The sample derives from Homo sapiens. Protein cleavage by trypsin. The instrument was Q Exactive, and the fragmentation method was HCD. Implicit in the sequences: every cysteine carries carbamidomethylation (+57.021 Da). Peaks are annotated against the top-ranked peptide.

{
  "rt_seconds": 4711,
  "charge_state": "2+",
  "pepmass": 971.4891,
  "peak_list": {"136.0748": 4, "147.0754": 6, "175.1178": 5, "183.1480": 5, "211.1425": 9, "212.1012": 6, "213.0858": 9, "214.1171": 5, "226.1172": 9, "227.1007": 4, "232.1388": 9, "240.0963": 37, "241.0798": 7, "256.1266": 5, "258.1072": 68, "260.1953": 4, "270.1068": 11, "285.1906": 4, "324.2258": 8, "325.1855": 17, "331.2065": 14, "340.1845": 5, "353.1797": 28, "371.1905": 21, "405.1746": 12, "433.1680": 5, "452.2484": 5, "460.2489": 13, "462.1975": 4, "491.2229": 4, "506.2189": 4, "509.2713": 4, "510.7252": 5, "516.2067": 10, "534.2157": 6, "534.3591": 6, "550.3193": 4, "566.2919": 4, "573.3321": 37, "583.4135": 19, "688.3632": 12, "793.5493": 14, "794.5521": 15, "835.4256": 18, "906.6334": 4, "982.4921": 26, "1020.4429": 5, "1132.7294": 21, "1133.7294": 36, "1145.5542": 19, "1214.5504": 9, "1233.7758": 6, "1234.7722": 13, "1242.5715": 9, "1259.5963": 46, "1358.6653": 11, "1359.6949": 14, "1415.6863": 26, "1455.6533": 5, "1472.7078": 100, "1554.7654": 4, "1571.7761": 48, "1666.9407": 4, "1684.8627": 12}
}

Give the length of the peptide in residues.
17 residues.

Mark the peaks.
Y immonium 136.0748, y1 175.1178, int VN 214.1171, y2 232.1388, b2-H2O 240.0963, b2-NH3 241.0798, b2 258.1072, y3 331.2065, b3-H2O 353.1797, b3 371.1905, b4-H2O 452.2484, y4 460.2489, b5-H2O 509.2713, b6-H2O 566.2919, y5 573.3321, y6 688.3632, y7 835.4256, y8 982.4921, y9 1145.5542, y10-NH3 1242.5715, y10 1259.5963, y11 1358.6653, y12 1415.6863, y13 1472.7078, y14 1571.7761, y15 1684.8627

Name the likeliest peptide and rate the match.
EQIVGGVNYFFDIEVGR (high, 99%)

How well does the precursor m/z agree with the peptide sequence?
+0.2 ppm, based on a calculated m/z of 971.4889.